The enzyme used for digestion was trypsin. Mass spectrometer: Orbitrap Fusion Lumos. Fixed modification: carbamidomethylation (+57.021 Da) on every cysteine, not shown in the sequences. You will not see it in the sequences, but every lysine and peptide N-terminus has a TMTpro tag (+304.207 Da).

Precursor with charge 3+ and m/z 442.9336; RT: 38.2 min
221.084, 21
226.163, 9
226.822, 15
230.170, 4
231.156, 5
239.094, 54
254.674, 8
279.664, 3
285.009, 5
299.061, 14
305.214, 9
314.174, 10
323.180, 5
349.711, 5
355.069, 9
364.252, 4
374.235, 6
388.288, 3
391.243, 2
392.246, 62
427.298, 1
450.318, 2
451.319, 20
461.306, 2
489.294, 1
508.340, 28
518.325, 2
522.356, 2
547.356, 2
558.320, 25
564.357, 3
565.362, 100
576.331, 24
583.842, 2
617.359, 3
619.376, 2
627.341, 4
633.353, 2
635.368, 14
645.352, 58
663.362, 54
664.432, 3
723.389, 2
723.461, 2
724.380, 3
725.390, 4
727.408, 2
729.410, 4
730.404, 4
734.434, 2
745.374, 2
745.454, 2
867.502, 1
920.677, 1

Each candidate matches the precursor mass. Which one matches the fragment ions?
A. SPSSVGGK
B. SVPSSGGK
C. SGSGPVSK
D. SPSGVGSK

Pick A, SPSSVGGK. Match counts for b and y ions: 10 for A, 6 for B, 3 for C and 6 for D.

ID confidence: 99%
Matched peaks:
- 226.163: y1 2+
- 254.674: y2 2+
- 305.214: tag ion
- 364.252: a1
- 392.246: b1
- 451.319: y1
- 461.306: a2
- 489.294: b2
- 508.340: y2
- 558.320: b3-H2O
- 565.362: y3
- 576.331: b3
- 635.368: a4
- 645.352: b4-H2O
- 663.362: b4
- 664.432: y4
- 734.434: y5-NH3